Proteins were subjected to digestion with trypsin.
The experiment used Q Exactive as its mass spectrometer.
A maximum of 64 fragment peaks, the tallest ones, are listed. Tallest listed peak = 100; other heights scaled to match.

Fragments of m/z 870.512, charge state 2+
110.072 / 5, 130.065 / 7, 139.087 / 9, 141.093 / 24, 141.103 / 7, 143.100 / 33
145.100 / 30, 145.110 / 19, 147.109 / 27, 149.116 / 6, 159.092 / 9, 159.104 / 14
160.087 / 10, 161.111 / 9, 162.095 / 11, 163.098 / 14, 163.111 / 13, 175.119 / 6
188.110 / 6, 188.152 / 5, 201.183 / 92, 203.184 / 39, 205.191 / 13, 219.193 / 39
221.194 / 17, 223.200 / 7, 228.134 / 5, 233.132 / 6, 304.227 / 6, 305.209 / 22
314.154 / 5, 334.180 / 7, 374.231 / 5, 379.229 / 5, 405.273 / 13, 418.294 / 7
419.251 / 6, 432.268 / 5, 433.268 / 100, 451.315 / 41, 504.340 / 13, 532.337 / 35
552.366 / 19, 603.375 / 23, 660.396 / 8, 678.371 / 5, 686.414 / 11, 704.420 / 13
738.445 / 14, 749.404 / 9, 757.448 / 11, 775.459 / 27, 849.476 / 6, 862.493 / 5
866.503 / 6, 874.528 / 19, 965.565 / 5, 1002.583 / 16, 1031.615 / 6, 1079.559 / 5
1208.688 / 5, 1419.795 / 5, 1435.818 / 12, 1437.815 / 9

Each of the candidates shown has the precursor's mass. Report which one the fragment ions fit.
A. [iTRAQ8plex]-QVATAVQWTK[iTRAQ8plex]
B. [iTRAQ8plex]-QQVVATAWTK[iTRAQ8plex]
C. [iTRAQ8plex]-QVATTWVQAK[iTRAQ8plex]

The peptide is [iTRAQ8plex]-QVATAVQWTK[iTRAQ8plex] (A). The number of matched b and y ions is 13 for A, 6 for B and 6 for C.

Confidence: 0.99
Fragment matches: 159.092 imm W | 305.209 whole tag | 405.273 a1 | 433.268 b1 | 451.315 y1 | 504.340 a2 | 532.337 b2 | 552.366 y2 | 603.375 b3 | 686.414 b4-H2O | 704.420 b4 | 738.445 y3 | 757.448 b5-H2O | 775.459 b5 | 849.476 y4-NH3 | 866.503 y4 | 874.528 b6 | 965.565 y5 | 1002.583 b7 | 1208.688 y8